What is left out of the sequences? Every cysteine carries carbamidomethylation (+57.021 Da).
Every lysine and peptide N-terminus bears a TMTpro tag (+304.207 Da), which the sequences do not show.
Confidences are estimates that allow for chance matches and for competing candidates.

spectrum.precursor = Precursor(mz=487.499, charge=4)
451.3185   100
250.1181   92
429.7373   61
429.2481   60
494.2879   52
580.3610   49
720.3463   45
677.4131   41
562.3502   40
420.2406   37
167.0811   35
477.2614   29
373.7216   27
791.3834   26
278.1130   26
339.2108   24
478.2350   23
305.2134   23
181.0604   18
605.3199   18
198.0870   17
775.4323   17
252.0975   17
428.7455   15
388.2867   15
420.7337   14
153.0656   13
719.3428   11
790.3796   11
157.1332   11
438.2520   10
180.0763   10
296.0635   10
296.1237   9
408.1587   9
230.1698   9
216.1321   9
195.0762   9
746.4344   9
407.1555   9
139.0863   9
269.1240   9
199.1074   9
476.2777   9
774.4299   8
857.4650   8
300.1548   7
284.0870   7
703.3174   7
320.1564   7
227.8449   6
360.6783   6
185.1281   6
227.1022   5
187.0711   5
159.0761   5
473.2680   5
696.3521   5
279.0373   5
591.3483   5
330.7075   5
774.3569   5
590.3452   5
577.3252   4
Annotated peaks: [(451.3185, "y(1) +K"), (580.3610, "y(2) +E"), (677.4131, "y(3) +P"), (339.2108, "y(3)^2"), (420.2406, "b(1) +D"), (477.2614, "b(2) +G"), (605.3199, "b(3) +Q"), (720.3463, "b(4) +D"), (791.3834, "b(5) +A"), (562.3502, "y(2)-18"), (746.4344, "y(4)-98"), (373.7216, "y(4)-98^2"), (473.2680, "y(6)-98^2"), (703.3174, "b(4)-17"), (774.3569, "b(5)-17"), (577.3252, "a(3)"), (157.1332, "int(AI-28)"), (159.0761, "int(DA-28)"), (185.1281, "int(AI)"), (187.0711, "int(DA)"), (199.1074, "int(PE-28)"), (227.1022, "int(PE)"), (296.0635, "int(QS(ph))"), (300.1548, "int(DAI)"), (305.2134, "cleaved tag")]
Candidate sequences:
1) DGQDAIAQS(ph)PEK (99%)
Modified residues: phosphorylation on S9
Formula: C67[13C]14H134N17[15N]4O31P
Calculated mass: 1945.9643 Da
Share of listed intensity explained: 45%
Backbone bonds with an ion: 8 of 11
Source protein: SAFB-like transcription modulator (SLTM, Q9NWH9)
Species: Homo sapiens
Precursor neutral mass: 1945.967 Da
Residues whose order the peaks leave open: I6-S9

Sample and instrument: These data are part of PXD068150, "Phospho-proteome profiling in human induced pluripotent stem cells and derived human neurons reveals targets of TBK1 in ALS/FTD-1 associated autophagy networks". The origin of the sample is Homo sapiens. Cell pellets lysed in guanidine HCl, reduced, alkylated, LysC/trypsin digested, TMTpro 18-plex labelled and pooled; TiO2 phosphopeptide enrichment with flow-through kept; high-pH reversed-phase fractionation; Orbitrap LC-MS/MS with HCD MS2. Experimental condition: method: TMTpro 18-plex, Orbitrap HCD MS2. Proteolysis: trypsin. Fragmentation was carried out by HCD.